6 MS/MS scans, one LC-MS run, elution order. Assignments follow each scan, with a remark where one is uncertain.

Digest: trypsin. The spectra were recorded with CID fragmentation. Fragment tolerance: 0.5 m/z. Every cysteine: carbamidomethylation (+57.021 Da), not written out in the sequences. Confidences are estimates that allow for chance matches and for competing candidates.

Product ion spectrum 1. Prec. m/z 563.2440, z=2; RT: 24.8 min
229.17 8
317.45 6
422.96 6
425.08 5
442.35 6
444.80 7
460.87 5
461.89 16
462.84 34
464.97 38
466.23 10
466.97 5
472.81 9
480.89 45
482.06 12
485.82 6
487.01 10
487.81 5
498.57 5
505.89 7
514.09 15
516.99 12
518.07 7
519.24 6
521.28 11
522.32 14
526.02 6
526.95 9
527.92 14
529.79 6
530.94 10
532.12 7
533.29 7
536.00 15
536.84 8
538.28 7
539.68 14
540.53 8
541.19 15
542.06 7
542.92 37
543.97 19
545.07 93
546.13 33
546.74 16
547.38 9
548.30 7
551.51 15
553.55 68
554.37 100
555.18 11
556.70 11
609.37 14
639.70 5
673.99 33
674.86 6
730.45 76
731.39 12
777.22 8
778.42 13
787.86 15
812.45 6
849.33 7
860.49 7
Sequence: AEM[Oxidation]ASDDIEK selected as M+1
P(correct): 0.45
Annotated peaks: 553.55 (parent-H2O(2+)), 462.84 (y8(2+)), 777.22 (y7), 849.33 (b8)

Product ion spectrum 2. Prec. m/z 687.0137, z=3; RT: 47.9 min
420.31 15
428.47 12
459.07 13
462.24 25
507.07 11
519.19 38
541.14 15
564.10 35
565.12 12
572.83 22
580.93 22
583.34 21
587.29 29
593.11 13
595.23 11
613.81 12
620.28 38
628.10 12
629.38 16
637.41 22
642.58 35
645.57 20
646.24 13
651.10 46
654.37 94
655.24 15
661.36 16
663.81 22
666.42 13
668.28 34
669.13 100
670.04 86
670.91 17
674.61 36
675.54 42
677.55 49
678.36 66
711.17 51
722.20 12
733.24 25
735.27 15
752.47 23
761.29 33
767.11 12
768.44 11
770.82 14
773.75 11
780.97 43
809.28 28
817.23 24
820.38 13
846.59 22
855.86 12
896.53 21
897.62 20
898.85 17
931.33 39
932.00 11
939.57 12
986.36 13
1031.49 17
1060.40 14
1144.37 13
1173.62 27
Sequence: EPEAVNHGNTLYITGLSSR selected as M+1
P(correct): 0.80
Annotated peaks: 654.37 (b12-H2O(2+)), 519.19 (y5), 620.28 (y6), 462.24 (y4), 733.24 (y7), 896.53 (y8), 767.11 (y14(2+))

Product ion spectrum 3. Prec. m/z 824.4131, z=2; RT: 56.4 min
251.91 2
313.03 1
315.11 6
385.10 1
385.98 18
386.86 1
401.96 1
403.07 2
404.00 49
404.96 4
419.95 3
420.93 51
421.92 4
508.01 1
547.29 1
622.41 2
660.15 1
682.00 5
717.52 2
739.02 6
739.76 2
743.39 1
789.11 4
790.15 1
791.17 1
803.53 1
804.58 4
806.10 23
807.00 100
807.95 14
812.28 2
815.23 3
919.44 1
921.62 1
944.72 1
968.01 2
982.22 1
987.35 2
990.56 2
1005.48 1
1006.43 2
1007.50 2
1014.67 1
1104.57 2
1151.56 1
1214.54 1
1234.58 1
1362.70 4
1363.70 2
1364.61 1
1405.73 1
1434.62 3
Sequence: GLNPDYEDPVILSSK selected as M+1
P(correct): 0.15
Could also be: GLN[Deamidated]PDYEDPVILSSK (0.15)
The 1 Da shift has two readings: isotope or deamidation.
Annotated peaks (top candidate): 420.93 (y8-H2O(2+)), 739.02 (y13(2+)), 682.00 (y12(2+)), 789.11 (b7), 1362.70 (y12), 1363.70 (y12 iso1), 790.15 (b7 iso1)

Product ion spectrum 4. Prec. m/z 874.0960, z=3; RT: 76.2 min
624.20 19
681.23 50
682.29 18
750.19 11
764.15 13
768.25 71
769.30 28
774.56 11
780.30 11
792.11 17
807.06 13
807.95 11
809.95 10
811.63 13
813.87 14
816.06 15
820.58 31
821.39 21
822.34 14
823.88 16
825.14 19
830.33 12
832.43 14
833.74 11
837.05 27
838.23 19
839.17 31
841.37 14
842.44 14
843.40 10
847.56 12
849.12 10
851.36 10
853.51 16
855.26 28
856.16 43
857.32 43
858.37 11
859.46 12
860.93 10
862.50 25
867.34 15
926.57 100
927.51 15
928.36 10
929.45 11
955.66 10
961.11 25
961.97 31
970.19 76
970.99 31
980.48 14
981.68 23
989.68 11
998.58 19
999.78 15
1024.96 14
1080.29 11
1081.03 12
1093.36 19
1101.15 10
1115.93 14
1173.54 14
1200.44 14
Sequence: IAHEIFPDDNICTLLVSGYADAGK selected as M+1
P(correct): 0.85
Annotated peaks: 926.57 (b16(2+)), 970.19 (b17(2+)), 768.25 (y8), 681.23 (y7), 820.58 (b14(2+)), 769.30 (y8 iso1), 998.58 (b18(2+)), 624.20 (y6), 1093.36 (y11), 682.29 (y7 iso1), 867.34 (y9), 980.48 (y10), 1080.29 (b19(2+)), 849.12 (y16(2+))

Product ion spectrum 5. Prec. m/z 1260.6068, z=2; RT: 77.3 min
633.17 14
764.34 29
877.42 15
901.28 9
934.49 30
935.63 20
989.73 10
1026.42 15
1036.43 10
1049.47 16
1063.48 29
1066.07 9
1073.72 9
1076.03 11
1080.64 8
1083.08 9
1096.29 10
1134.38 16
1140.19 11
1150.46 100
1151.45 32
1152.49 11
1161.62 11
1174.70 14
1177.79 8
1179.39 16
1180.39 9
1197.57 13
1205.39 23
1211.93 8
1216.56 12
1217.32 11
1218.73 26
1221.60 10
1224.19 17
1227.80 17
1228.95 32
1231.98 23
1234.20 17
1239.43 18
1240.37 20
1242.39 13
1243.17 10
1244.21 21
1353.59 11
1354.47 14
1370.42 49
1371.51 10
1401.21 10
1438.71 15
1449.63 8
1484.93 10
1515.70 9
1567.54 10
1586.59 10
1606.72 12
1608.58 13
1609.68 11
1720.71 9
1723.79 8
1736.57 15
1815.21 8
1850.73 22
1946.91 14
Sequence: LSAVDALNQCNAISEGIMTDELR
P(correct): 0.90
Annotated peaks: 1150.46 (y10), 1151.45 (y10 iso1), 934.49 (y8), 1063.48 (y9), 764.34 (y6), 1850.73 (y16), 935.63 (y8 iso1), 877.42 (y7), 633.17 (y5), 1608.58 (y14), 1609.68 (y14 iso1), 1353.59 (b13-NH3), 1586.59 (b15)

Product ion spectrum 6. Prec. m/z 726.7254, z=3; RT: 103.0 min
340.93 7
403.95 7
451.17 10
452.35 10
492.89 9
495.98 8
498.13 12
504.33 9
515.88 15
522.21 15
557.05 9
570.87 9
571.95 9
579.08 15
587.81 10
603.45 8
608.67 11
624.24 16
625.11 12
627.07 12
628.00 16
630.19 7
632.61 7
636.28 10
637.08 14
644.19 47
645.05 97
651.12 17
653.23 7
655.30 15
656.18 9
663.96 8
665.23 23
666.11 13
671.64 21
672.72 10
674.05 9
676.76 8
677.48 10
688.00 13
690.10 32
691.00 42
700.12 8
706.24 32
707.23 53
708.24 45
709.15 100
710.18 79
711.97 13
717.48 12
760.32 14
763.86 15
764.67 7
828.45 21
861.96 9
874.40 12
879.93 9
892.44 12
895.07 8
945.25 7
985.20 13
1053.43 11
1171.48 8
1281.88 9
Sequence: FNEIVTNLLLQGALEAFER selected as M+1
P(correct): 0.90
Annotated peaks: 707.23 (b13(2+)), 828.45 (b15(2+) or y15-H2O(2+)), 651.12 (y5), 624.24 (y11(2+)), 522.21 (y4), 763.86 (b14(2+)), 892.44 (y8), 874.40 (y8-H2O), 451.17 (y3), 504.33 (b4), 603.45 (b5)